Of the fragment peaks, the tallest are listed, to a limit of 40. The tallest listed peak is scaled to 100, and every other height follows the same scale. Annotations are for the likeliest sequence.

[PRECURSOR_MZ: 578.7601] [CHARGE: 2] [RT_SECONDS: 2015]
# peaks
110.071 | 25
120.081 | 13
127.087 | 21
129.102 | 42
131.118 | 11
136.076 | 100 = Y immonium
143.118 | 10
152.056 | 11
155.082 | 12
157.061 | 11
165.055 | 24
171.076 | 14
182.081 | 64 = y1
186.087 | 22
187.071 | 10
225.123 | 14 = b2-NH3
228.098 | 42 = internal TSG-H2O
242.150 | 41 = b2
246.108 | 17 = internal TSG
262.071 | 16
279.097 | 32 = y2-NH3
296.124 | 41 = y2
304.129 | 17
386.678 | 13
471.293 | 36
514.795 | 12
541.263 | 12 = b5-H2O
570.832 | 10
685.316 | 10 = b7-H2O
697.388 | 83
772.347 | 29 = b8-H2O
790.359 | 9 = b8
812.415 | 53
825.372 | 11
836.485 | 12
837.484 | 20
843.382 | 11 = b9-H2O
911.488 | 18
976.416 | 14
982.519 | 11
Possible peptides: {"IQSETSGSANY": "very likely"}
Elemental formula: C47H73N13O21
Monoisotopic mass: 1155.5044 Da
Precursor mass error: +1.1 ppm
Source protein: Nuclear factor erythroid 2-related factor 2 (NFE2L2, Q16236)
Location: 92-102
Species: Homo sapiens
Neutral mass: 1155.506 Da
Order taken from the database: I1-Q2, S3-S8

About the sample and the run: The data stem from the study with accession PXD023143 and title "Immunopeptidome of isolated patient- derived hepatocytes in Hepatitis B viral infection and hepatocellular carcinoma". The biological source of the sample is Homo sapiens. Sample conditions: extract: HLA-I bound peptides (immunoprecipitation). The peptides under study were measured in the absence of a protease digestion step. The instrument was Orbitrap Fusion Lumos, and the fragmentation method was HCD.